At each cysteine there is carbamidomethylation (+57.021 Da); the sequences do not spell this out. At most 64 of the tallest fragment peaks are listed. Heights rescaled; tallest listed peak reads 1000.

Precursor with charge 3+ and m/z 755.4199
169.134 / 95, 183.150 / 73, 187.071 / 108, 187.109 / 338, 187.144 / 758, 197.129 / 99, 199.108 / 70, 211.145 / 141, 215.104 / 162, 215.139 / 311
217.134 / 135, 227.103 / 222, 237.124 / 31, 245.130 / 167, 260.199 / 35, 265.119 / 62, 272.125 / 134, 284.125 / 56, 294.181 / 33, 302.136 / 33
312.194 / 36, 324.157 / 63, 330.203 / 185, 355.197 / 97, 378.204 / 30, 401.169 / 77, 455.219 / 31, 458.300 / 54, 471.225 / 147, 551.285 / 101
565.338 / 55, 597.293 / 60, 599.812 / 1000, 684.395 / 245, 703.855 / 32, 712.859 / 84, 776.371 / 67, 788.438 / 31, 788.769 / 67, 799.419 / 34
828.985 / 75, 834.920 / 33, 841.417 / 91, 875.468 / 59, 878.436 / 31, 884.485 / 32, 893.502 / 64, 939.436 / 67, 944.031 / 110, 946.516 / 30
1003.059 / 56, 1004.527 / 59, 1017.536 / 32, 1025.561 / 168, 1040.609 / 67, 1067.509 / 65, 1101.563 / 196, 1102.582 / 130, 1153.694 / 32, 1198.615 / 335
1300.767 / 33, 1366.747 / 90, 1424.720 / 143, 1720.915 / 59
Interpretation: TLYTEATALFIKLDPEKPLT
How sure: 99%
Formula: C106H170N22O32; Intensity explained: 34%; Backbone bonds with an ion: 11 of 19; Protein: Acyl-coenzyme A thioesterase THEM4 (Them4, Q3UUI3); Precursor neutral mass: 2263.238 Da; Order taken from the database: T1-L2, A6-L9, K12-L13, P15-E16, P18-T20
Ion assignments:
y3 +PLT: 330.203
y4 +K: 458.300
y6 +PE: 684.395
y7 +D: 799.419
y9 +KL: 1040.609
y10 +I: 1153.694
y11 +F: 1300.767
y15^2: 828.985
y16^2 +E: 893.502
y17^2 +T: 944.031
y18^2 +Y: 1025.561
b2 +TL: 215.139
b3 +Y: 378.204
y3-18: 312.194
b2-18: 197.129
a2: 187.144
int TEA-18: 284.125
int TEA: 302.136
int PEK: 355.197
int LDPE: 455.219
int PEKPL: 565.338
Probably mixed in: DVGEPVPFPEPPESFAFYIK, 3+, precursor 755.71. Ions: b2 215.104, y2 260.199, b3 272.125, b4 401.169, b6 597.293, y6 788.438, b8 841.417, y7 875.468, b10 1067.509, y9 1101.563, y10 1198.615, y12 1424.720

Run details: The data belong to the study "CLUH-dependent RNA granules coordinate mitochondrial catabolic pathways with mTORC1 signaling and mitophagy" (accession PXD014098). Species of origin: Mus musculus. enzyme=trypsin. The mass spectrometer used was Q Exactive, with HCD as the fragmentation method.